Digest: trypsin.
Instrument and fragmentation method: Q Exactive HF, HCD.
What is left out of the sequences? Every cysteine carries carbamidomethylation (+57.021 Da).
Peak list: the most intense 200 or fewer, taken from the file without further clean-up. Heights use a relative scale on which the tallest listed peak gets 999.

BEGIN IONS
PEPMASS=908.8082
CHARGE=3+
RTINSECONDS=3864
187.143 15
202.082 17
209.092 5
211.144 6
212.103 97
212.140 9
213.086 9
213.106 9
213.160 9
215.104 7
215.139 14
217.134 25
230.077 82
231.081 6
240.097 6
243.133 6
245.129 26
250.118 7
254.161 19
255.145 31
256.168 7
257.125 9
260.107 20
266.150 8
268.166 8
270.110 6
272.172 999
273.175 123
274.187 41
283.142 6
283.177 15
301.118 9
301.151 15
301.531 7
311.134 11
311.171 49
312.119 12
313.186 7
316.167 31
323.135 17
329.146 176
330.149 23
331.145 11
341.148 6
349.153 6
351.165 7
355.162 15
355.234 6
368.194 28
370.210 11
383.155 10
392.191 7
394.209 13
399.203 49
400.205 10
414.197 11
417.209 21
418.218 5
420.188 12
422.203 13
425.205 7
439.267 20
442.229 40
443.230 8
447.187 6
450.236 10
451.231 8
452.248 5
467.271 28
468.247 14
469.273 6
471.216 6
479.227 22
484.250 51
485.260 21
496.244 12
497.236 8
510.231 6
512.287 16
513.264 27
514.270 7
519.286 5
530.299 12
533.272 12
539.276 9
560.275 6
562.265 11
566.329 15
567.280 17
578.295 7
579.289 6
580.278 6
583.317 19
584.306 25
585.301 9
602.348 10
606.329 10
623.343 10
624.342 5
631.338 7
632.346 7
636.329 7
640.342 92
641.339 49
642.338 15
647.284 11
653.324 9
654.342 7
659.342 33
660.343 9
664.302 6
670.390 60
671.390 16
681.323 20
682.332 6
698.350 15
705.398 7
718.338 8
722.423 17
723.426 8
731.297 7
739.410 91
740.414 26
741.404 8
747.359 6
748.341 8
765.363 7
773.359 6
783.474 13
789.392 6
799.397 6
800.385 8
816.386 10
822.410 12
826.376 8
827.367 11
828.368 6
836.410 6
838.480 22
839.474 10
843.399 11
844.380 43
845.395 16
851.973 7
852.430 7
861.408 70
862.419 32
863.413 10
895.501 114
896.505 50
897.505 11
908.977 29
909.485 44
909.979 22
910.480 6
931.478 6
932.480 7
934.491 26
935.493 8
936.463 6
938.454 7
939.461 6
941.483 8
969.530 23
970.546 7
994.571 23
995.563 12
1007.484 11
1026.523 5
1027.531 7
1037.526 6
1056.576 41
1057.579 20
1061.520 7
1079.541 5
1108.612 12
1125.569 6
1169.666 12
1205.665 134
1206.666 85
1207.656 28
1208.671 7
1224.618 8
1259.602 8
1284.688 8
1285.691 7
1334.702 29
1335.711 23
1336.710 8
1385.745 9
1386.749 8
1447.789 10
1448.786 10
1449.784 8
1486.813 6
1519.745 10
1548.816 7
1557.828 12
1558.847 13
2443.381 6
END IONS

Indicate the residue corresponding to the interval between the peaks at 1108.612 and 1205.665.
The difference is 97.053, which corresponds to proline (P), residue mass 97.053.

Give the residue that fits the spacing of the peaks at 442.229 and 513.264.
Gap of 71.035 observed, consistent with residue mass 71.037 for alanine (A).

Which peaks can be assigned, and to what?
272.172	y(2)
484.250	y(4)
583.317	y(5)
640.342	y(6)
739.410	y(7)
370.210	y(7)++
838.480	y(8)
895.501	y(9)
994.571	y(10)
1108.612	y(11)
1205.665	y(12)
1334.702	y(13)
1447.789	y(14)
230.077	b(2)
329.146	b(3)
442.229	b(4)
513.264	b(5)
584.306	b(6)
698.350	b(7)
861.408	b(8)
1519.745	b(14)
254.161	y(2)-H2O
255.145	y(2)-NH3
659.342	y(13)-NH3++
311.134	b(3)-H2O
312.119	b(3)-NH3
425.205	b(4)-NH3
496.244	b(5)-NH3
567.280	b(6)-NH3
681.323	b(7)-NH3
843.399	b(8)-H2O
844.380	b(8)-NH3
1259.602	b(12)-H2O
202.082	a(2)
301.151	a(3)
187.143	int. TI-CO
212.103	int. PN
213.086	int. PD
213.160	int. VL
215.104	int. DV
215.139	int. TI
217.134	int. PF-CO
243.133	int. IE
245.129	int. PF
256.168	int. LAA
257.125	int. AAN
311.171	int. PNV
313.186	int. GVVG
316.167	int. PFA
323.135	int. EPN-H2O
341.148	int. EPN
349.153	int. ANY
355.234	int. VLAA
368.194	int. PNVG
420.188	int. AANY
479.227	int. YPFA
530.299	int. PFATI
566.329	int. PNVGVV
213.106	int. PN isotope
231.081	b(2) isotope
273.175	y(2) isotope
330.149	b(3) isotope
443.230	b(4) isotope
514.270	b(5) isotope
641.339	y(6) isotope
642.338	y(6) 2nd isotope
682.332	b(7)-NH3 isotope
740.414	y(7) isotope
862.419	b(8) isotope
896.505	y(9) isotope
897.505	y(9) 2nd isotope
1206.666	y(12) isotope
1335.711	y(13) isotope
1336.710	y(13) 2nd isotope
1448.786	y(14) isotope
1449.784	y(14) 2nd isotope

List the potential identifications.
NDVLAANYPFATIEPNVGVVGVPDPR
How sure: 0.99

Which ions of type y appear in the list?
y2, y4, y5, y6, y7, y8, y9, y10, y11, y12, y13 and y14.

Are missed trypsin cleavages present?
It has none.

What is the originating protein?
Ribosome-binding ATPase YchF (ychF, A0ABY6IBD2), residues 25 to 50.

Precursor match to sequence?
The calculated value is m/z 908.8046, and the resulting error is +4.0 ppm.